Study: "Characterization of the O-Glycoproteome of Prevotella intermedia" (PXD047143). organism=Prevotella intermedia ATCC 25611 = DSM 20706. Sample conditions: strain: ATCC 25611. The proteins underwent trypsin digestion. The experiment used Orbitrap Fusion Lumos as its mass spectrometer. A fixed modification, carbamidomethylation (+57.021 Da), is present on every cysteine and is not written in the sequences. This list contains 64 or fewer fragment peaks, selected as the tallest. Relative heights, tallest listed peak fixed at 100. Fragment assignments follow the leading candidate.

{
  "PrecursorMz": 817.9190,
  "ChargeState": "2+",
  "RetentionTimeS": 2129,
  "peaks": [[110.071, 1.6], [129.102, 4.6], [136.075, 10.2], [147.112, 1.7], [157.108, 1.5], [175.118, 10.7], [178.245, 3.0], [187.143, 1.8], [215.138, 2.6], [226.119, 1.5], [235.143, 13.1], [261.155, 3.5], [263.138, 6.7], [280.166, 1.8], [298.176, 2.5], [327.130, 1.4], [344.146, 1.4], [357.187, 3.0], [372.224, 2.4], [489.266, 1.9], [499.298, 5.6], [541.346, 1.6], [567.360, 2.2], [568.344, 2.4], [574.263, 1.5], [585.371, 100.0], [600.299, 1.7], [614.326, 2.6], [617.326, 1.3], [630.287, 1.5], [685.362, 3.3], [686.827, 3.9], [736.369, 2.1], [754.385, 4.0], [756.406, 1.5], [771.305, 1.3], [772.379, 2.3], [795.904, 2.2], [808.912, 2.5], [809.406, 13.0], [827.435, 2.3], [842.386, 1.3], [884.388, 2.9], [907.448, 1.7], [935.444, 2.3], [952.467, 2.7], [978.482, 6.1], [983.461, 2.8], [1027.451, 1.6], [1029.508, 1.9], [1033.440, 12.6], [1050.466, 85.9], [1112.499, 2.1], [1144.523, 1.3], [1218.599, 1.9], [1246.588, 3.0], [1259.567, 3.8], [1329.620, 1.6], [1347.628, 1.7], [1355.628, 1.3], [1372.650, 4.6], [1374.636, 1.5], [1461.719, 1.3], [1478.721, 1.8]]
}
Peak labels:
  175.118 y1
  585.371 y5
  1478.721 y13
  357.187 b3
  772.379 b7
  935.444 b8
  1050.466 b9
  574.263 b10++
  1246.588 b11
  1347.628 b12
  157.108 y1-H2O
  372.224 y3-NH3
  567.360 y5-H2O
  568.344 y5-NH3
  1461.719 y13-NH3
  1033.440 b9-NH3
  1329.620 b12-H2O
  907.448 a8
  1218.599 a11
  808.912 prec-H2O++
  809.406 prec-NH3++
  187.143 internal TI-CO
  215.138 internal TI
  280.166 internal PVT-H2O
  298.176 internal PVT
  136.075 Imm-Y
Putative peptide: RAENGMIYDPVTIR
Estimated confidence: 0.99
Molecular formula: C70H115N21O22S | Mass error: -0.7 ppm | Bonds covered: 9 of 13 | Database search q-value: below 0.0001 | Source protein: Inosine-5'-monophosphate dehydrogenase (guaB, A0A0S3ULB8) | Taxon: Prevotella intermedia | Precursor neutral mass: 1633.823 Da
Likely co-fragmented peptide: YVLDDFQHQVENK (2+, m/z 817.89): y1 147.112, y2 261.155, b2 263.138, y4 489.266, y5 617.326, y6 754.385, y8 1029.508, y10 1259.567, y11 1372.650, b11 1374.636